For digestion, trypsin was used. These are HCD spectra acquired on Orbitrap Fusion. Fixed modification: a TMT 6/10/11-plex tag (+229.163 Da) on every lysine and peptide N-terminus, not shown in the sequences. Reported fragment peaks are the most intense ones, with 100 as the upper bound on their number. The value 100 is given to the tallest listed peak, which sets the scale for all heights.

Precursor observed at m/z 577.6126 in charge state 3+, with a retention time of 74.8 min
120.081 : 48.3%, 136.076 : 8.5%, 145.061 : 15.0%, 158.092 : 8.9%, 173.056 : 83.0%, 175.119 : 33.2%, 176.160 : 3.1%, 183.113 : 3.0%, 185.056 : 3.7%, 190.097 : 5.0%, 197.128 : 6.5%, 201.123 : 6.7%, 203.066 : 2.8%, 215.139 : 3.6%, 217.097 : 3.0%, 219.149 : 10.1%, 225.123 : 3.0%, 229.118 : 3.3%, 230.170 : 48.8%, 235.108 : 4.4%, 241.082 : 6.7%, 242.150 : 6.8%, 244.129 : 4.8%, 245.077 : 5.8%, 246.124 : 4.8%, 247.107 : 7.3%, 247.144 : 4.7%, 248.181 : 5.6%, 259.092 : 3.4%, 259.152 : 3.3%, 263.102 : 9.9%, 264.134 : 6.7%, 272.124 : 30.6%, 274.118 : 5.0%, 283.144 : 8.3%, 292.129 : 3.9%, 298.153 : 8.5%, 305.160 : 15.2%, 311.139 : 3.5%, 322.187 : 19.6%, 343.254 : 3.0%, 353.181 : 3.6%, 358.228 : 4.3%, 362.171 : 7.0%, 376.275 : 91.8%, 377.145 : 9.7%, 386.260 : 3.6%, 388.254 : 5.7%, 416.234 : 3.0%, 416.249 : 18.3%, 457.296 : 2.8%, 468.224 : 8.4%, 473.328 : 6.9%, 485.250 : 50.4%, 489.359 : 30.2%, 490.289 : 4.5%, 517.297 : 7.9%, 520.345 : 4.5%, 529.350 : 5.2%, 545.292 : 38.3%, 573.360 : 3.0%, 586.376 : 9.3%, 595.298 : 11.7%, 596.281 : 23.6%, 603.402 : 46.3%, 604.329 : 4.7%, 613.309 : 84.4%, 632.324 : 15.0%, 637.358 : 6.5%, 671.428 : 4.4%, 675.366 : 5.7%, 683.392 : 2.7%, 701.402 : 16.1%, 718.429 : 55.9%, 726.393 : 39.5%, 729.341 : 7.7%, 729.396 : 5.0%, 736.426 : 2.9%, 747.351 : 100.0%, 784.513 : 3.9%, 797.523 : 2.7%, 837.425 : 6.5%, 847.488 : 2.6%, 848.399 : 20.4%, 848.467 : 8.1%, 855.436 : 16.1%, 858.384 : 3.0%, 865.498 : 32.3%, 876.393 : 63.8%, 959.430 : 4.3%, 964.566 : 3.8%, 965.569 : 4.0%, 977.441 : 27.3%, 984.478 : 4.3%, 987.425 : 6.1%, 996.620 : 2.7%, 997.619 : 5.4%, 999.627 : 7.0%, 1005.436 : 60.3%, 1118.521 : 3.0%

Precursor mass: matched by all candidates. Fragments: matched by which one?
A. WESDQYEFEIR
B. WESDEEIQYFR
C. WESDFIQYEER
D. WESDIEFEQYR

It is B, WESDEEIQYFR.

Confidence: 0.99
Ion assignments: imm. F 120.081 | imm. Y 136.076 | y1-NH3 158.092 | y1 175.119 | int. SD-H2O 185.056 | int. SD 203.066 | whole tag 230.170 | int. EE-H2O 241.082 | int. IQ 242.150 | int. DE 245.077 | int. EE 259.092 | int. QY-CO 264.134 | int. YF-CO 283.144 | int. QY 292.129 | y2-NH3 305.160 | int. YF 311.139 | y2 322.187 | a1 388.254 | b1 416.249 | y3-NH3 468.224 | y3 485.250 | a2 517.297 | b2 545.292 | y4-H2O 595.298 | y4-NH3 596.281 | a3 604.329 | y4 613.309 | b3 632.324 | y5 726.393 | b4-H2O 729.341 | b4 747.351 | y6-H2O 837.425 | a5 848.399 | y6 855.436 | b5-H2O 858.384 | b5 876.393 | a6 977.441 | y7 984.478 | b6-H2O 987.425 | b6 1005.436 | b7 1118.521